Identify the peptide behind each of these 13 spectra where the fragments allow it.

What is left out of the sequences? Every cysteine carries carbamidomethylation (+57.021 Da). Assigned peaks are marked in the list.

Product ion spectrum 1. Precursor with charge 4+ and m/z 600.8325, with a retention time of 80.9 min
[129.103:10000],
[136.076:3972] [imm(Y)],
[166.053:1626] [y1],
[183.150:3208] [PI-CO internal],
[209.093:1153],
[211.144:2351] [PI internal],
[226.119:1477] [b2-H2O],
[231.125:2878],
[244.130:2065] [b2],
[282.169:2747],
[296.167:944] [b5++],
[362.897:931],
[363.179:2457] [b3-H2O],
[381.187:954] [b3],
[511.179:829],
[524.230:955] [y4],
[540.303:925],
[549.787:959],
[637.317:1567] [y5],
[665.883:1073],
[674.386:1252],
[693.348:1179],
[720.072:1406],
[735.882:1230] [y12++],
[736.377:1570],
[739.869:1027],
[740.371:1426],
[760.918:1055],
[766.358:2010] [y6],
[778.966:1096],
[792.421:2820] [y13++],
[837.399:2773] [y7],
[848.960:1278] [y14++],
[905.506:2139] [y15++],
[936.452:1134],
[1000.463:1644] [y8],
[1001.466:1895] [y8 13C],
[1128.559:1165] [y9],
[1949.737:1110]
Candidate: DKHPIIILKDVKYAELRAMM[Oxidation]
How sure: 75%
Other contenders: DKHPIIILKDVKYAELRAM[Oxidation]M (25%)

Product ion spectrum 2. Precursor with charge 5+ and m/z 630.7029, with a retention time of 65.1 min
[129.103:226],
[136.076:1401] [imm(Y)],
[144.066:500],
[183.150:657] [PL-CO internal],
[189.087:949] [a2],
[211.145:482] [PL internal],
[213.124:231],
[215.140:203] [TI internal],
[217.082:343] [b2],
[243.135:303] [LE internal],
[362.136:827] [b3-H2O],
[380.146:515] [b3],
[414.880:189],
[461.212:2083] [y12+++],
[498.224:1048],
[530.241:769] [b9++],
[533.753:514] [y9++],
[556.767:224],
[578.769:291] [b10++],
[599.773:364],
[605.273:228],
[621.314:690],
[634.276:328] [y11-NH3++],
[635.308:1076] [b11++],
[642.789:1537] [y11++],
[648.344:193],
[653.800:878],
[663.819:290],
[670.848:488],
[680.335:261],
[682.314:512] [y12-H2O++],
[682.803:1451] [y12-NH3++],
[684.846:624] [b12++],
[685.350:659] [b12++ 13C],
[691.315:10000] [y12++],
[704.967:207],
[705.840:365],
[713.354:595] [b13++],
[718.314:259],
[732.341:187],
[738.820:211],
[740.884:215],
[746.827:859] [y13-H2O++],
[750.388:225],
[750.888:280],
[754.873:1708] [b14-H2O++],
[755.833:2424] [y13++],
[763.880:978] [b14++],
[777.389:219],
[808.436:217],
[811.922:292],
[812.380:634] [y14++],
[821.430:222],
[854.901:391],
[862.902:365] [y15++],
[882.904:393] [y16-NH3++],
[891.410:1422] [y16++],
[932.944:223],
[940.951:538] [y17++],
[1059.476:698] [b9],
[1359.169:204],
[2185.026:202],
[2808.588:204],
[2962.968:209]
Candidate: DTYLEHKGDPLVGTIEPSMHMGRHRTDG
How sure: 90%
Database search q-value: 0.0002
Order not shown by the fragments: D1-T2, L4-D9, S18-M19, H20-G28

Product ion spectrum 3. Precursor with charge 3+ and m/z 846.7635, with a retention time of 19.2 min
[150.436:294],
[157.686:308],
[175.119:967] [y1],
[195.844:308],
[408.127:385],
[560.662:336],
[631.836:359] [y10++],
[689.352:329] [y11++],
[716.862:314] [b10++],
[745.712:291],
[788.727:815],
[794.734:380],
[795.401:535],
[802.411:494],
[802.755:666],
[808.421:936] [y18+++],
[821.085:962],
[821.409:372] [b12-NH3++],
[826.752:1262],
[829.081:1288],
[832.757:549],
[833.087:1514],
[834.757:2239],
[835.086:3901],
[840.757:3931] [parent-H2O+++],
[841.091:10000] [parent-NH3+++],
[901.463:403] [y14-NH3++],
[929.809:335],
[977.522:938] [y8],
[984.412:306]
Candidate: DERYRERRDREPPPPERER
How sure: 90%
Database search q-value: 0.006
Order not shown by the fragments: E2-R8, P12-E18

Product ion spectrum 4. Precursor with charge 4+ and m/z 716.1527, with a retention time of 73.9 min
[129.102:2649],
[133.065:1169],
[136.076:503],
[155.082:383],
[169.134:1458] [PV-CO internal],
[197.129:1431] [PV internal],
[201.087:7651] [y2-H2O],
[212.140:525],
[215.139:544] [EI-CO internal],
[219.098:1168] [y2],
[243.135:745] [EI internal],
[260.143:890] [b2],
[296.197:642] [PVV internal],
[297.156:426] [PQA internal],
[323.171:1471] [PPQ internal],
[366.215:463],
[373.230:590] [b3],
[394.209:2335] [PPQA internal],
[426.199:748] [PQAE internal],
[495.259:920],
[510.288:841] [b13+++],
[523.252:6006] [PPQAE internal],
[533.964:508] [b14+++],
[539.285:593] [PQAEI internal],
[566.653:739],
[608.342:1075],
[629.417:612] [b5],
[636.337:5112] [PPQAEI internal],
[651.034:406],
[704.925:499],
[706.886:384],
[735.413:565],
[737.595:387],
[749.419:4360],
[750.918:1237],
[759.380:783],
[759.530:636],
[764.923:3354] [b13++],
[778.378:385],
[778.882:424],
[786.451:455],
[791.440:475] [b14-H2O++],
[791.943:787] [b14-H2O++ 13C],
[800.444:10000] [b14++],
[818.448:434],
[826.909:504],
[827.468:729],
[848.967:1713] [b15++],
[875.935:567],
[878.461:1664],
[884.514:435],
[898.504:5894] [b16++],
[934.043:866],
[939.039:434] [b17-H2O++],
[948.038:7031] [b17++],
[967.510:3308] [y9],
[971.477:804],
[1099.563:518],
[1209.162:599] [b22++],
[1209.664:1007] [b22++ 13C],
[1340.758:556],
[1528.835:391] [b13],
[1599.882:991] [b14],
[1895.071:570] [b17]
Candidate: MKLKKPKTDTEEVAPVVPPQAEIIEA
How sure: 90%
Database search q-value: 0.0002
Order not shown by the fragments: M1-K2, P6-V13, P18-E22, E25-A26

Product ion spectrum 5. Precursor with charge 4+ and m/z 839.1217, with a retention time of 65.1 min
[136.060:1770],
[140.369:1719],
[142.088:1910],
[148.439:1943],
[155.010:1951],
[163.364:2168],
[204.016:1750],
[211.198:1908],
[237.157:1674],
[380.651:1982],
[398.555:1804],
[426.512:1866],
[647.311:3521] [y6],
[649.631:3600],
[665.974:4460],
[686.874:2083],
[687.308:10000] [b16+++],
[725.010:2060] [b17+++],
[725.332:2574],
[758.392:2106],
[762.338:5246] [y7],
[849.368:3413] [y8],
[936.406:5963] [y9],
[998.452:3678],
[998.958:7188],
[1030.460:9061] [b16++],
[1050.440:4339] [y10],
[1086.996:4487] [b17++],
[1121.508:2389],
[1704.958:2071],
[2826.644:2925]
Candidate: DVVRNFQWHM[Oxidation]ERSQDDIMNSSDGARESQ
How sure: 90%
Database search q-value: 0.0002
Order not shown by the fragments: D1-D16, G23-Q28

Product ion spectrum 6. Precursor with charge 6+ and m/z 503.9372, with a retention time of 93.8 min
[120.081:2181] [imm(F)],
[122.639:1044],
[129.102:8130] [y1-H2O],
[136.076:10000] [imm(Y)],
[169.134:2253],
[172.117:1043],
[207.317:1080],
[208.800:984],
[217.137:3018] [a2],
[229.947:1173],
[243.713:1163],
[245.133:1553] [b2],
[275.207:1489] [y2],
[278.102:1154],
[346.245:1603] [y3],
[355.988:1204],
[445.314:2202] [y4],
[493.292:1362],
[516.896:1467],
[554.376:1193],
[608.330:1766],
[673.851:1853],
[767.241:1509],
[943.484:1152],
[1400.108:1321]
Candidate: MLM[Oxidation]PKQNRVSIYEYLFKEGVMVAKK
How sure: 40%
Other contenders: MLMPKQNRVSIYEYLFKEGVM[Oxidation]VAKK (15%)

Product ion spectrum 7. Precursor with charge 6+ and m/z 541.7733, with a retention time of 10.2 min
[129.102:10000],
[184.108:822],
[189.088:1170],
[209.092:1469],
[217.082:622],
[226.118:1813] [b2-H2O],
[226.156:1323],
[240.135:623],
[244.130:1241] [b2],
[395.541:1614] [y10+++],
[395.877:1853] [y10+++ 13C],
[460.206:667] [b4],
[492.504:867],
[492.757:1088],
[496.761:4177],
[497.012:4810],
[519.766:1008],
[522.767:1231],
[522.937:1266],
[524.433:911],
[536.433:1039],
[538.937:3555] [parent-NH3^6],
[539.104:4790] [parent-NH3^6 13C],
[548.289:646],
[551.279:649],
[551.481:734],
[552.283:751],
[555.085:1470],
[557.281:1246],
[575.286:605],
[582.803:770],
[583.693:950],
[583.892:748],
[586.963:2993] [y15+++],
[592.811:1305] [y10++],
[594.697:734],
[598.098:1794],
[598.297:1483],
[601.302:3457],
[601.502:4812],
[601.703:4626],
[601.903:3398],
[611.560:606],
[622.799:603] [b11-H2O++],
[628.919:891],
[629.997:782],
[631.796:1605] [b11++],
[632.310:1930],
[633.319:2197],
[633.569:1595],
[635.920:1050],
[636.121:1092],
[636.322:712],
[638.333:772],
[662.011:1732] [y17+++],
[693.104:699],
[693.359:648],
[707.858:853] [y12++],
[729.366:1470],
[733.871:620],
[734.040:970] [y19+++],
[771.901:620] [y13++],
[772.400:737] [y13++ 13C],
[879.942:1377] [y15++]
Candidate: DKSEQKSDKSEPKSEKTEHRSERAETKA
How sure: 90%
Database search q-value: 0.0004
Order not shown by the fragments: D1-K2, S3-E4, Q5-K9, S10-E11, P12-K13, S14-E15, T17-E18, H19-A28

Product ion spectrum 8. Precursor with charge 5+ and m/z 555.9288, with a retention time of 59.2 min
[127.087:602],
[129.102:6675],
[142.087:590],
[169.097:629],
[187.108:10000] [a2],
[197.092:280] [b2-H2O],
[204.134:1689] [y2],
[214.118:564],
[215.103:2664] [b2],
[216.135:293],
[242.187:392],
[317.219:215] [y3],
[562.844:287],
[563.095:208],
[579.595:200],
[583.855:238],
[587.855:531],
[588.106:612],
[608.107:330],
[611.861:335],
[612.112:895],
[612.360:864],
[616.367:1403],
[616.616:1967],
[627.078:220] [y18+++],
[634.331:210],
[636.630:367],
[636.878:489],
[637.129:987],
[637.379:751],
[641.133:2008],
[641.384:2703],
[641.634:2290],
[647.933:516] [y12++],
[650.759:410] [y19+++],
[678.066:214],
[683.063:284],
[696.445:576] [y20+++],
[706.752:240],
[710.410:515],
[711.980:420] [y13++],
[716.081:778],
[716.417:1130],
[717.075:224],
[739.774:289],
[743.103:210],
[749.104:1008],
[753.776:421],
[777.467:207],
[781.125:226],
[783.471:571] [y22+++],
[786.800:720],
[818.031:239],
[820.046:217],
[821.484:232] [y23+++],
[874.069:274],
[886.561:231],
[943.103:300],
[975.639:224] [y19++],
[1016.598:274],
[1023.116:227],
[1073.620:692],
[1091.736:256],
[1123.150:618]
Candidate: DVVNTCHAAGISKKTVKLRPIAVIKG
How sure: 90%
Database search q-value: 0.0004
Order not shown by the fragments: D1-V2, T5-C6, A9-K13, T15-V23, K25-G26

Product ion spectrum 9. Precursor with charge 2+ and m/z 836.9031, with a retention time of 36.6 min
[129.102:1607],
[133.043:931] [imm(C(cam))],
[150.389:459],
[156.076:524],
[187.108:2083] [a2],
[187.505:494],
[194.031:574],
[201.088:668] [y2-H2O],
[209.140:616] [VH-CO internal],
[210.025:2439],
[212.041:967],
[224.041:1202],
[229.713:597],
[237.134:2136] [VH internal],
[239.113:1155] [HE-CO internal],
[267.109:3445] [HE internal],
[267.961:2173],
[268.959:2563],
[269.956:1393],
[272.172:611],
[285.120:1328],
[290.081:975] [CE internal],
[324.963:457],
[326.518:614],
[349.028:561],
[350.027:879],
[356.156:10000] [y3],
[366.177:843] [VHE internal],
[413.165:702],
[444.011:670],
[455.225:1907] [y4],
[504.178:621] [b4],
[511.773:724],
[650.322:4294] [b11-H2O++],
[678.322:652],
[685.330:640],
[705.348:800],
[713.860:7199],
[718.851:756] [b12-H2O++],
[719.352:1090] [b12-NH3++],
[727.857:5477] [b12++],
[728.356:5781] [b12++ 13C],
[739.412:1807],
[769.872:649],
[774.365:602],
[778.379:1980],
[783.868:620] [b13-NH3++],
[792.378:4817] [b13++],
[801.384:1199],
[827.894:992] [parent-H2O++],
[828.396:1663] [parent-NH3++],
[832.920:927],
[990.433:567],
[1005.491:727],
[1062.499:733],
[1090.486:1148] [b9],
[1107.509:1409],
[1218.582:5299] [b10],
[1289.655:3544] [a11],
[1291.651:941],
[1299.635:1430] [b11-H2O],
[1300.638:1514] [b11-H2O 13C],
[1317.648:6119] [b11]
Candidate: DVCEIRESTKVHEA
How sure: 90%
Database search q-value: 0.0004
Order not shown by the fragments: D1-E4, I5-T9

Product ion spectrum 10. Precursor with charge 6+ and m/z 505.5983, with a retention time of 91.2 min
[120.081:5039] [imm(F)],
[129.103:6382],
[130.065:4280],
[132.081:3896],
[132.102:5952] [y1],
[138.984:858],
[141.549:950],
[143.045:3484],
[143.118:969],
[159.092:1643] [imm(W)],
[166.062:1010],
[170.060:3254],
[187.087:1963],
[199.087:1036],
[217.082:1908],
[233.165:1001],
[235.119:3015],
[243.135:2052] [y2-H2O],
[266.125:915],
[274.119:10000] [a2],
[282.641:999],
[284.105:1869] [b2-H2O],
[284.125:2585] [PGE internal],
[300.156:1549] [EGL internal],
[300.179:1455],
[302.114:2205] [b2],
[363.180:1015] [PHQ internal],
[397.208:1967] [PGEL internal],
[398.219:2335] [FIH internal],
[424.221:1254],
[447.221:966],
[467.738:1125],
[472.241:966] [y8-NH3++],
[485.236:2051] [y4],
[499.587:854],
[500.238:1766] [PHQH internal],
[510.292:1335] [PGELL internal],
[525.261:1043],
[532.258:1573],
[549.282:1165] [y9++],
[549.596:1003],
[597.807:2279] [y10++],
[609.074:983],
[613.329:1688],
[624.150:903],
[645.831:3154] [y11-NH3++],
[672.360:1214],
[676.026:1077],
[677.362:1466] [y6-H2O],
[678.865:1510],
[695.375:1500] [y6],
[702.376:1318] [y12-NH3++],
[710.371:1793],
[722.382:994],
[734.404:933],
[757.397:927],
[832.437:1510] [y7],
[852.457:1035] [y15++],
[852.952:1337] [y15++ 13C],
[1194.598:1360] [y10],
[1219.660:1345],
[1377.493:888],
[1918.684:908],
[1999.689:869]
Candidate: DWQAKEGLFIHPGELLPHQHPIHSEL
How sure: 90%
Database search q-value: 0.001
Order not shown by the fragments: D1-W2, Q3-H11, P12-L16, H18-Q19, P21-I22, H23-E25

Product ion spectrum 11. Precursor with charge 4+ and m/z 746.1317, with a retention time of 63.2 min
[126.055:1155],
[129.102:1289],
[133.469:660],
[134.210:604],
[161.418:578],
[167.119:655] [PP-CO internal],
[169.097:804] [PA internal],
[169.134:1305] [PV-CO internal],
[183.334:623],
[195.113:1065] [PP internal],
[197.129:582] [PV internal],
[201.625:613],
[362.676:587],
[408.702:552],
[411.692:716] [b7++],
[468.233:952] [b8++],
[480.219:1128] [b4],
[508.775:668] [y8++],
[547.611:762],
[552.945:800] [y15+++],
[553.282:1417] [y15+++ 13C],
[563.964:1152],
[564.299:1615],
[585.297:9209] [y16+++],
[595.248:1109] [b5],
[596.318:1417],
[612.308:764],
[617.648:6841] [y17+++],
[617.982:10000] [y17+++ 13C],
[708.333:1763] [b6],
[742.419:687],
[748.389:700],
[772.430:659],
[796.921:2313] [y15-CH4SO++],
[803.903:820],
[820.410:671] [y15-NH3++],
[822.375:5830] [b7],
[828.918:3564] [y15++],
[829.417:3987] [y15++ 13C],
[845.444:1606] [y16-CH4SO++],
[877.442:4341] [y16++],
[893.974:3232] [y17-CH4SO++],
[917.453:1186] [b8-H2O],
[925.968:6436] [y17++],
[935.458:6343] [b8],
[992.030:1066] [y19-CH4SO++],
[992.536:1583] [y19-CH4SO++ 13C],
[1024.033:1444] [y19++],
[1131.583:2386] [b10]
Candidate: DVHQDLNIPVPPPASAANEPNAKRQRM[Oxidation]
How sure: 90%
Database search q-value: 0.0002
Order not shown by the fragments: D1-Q4, P9-V10, P13-E19, P20-M27

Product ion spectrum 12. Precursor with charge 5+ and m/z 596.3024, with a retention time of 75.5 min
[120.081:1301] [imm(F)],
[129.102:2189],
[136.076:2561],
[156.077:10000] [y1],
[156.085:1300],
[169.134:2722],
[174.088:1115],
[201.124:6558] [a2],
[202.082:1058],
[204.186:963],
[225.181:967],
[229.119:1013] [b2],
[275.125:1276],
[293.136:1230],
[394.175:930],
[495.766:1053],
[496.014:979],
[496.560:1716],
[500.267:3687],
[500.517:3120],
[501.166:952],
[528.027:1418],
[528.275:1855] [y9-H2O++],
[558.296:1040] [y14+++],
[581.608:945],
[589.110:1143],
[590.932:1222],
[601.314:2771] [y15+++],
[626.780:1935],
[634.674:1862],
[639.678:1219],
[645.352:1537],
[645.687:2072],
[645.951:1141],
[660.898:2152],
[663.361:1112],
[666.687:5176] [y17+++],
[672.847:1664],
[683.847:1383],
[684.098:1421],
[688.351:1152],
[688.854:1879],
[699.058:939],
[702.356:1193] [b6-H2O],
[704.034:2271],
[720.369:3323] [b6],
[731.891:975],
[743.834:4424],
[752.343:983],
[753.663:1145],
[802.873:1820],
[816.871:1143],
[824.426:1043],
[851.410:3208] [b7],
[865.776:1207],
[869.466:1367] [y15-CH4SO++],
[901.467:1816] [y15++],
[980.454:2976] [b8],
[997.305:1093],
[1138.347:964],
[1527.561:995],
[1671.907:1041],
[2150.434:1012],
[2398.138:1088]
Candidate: DLFRSTMEPVEKSLRDAKM[Oxidation]DKSQIH
How sure: 90%
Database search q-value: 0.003
Order not shown by the fragments: D1-L2, F3-T6, P9-V10, K12-I24

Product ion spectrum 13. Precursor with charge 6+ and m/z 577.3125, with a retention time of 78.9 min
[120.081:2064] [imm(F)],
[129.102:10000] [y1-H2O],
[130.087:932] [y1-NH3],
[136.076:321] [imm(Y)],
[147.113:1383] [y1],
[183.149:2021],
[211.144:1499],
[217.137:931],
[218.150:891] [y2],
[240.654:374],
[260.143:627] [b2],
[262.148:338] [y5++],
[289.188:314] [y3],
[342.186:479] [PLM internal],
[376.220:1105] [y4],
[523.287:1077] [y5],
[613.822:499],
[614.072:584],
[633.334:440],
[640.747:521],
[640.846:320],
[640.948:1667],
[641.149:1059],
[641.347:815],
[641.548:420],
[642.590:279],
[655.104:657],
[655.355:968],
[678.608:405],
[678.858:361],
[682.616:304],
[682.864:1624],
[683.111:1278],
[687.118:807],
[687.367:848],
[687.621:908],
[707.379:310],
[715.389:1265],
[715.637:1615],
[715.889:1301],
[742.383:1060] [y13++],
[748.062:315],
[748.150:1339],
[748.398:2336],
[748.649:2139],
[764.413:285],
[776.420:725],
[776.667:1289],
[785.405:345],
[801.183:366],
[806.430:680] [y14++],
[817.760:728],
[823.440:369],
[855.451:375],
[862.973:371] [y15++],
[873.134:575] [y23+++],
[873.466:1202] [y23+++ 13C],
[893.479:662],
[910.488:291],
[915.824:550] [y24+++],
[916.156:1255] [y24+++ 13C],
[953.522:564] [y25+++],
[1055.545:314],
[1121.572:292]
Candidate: MKPLMLQGHERAITQIKYNREGDLLFSAAK
How sure: 90%
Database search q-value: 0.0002
Order not shown by the fragments: M1-K2, P3-M5, G8-Q15, Y18-L25

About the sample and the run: The specimen is from Trichoplusia ni. Sample details: strain: High Five cells; material: purified recombinant human UBR4/KCMF1/CALM1 complex with copurified insect proteins; extract: HisTrap affinity and size-exclusion purification. The peptides come from proteins digested with Asp-N. These are HCD spectra acquired on Orbitrap Exploris 480.